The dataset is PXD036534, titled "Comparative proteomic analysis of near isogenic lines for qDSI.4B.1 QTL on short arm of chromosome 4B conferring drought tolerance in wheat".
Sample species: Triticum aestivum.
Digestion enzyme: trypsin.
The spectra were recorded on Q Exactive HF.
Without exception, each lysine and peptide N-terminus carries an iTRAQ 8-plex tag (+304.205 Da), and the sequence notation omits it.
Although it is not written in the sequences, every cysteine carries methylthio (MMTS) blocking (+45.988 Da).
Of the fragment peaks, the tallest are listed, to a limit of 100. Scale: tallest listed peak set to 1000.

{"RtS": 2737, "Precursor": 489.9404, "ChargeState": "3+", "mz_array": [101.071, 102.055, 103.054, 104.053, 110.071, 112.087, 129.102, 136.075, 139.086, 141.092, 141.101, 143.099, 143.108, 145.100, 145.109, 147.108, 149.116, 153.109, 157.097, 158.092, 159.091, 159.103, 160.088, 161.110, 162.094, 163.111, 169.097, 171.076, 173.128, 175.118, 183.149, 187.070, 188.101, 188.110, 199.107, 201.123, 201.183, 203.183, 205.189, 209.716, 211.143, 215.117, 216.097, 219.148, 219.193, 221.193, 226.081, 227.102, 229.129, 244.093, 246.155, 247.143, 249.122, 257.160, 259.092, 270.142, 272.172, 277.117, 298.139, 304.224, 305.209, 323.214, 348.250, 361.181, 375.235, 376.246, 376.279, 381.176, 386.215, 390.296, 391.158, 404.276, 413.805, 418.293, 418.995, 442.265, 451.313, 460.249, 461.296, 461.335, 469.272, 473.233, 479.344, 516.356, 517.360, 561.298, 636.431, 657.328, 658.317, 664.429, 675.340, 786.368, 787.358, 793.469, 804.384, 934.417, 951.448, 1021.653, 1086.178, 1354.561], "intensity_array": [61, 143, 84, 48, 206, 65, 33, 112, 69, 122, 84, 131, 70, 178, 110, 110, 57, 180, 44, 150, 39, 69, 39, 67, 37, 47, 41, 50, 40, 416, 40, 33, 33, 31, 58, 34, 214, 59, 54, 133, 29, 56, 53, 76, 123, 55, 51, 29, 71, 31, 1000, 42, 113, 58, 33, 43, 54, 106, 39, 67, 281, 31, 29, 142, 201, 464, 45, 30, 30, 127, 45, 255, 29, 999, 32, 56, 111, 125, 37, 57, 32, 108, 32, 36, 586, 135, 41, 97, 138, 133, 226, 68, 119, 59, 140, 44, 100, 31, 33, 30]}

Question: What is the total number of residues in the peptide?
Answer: Number of residues: 10.

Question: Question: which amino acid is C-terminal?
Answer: It is arginine (R).

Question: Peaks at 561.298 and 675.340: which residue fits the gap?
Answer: The gap is 114.042, which matches asparagine (N), residue mass 114.043.

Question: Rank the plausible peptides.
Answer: IVFENTVDAR [99%]

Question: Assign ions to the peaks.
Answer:
246.155  y(2)
418.293  b(1)
517.360  b(2)
175.118  y(1)
305.209  whole tag
675.340  y(6)
158.092  y(1)-NH3
102.055  Imm-E
361.181  y(3)
804.384  y(7)
658.317  y(6)-NH3
561.298  y(5)
664.429  b(3)
390.296  a(1)
460.249  y(4)
787.358  y(7)-NH3
249.122  FE-CO internal
277.117  FE internal
951.448  y(8)
657.328  y(6)-H2O
219.148  VF-CO internal
229.129  y(2)-NH3
786.368  y(7)-H2O
112.087  Imm-R-NH3
793.469  b(4)
216.097  NT internal
226.081  EN-H2O internal
391.158  FEN internal
934.417  y(8)-NH3
247.143  VF internal
636.431  a(3)
173.128  TV-CO internal
201.123  TV internal
188.101  NT-CO internal
187.070  DA internal
244.093  EN internal